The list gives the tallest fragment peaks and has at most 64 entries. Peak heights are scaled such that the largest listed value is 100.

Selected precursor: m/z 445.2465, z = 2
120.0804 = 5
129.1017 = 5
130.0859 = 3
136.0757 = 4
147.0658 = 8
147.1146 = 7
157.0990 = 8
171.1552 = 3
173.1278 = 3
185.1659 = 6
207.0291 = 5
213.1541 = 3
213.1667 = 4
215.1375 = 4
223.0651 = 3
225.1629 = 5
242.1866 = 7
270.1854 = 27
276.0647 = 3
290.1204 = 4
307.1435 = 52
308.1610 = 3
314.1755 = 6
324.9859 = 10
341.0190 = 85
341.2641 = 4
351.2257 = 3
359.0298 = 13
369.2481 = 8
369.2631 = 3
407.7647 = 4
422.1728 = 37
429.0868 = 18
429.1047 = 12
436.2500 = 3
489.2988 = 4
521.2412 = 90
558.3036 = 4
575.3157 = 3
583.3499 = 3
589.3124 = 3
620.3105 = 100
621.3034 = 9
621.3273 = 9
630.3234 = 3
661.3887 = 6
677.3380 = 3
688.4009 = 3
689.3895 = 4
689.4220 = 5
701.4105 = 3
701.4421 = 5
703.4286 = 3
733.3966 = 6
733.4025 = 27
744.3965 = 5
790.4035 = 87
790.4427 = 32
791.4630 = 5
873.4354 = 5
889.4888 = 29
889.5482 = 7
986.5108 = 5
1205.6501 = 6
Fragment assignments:
129.1017: a_2
130.0859: y_1-NH3
147.1146: y_1
157.0990: b_2
242.1866: a_3
270.1854: b_3
276.0647: int. DC(+57.02)
290.1204: y_2-NH3
307.1435: y_2
314.1755: int. VVD
369.2481: b_4
422.1728: y_3
436.2500: parent-H2O 2+
521.2412: y_4
583.3499: b_6
620.3105: y_5
733.3966: y_6
790.4035: y_7
889.4888: parent
ID: VGIVVDC(+57.02)K
Confidence: 99%
Modifications: carbamidomethylation on C7
Intensity explained: 57%
Bonds covered: 7 of 7
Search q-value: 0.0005
Protein: SHSP domain-containing protein (A0A0K0DVE0)
Position in protein: 31-38
Neutral mass: 888.478 Da
Residues the ladder does not order: none

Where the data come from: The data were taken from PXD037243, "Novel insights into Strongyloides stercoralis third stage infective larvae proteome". Source organism: Strongyloides stercoralis. Sample details: material: infective third-stage larvae (iL3); time: 3 days agar plate culture; extract: RapiGest SF in TEAB lysate, tryptic digest. Protease: trypsin. The experiment used TripleTOF 5600 as its mass spectrometer.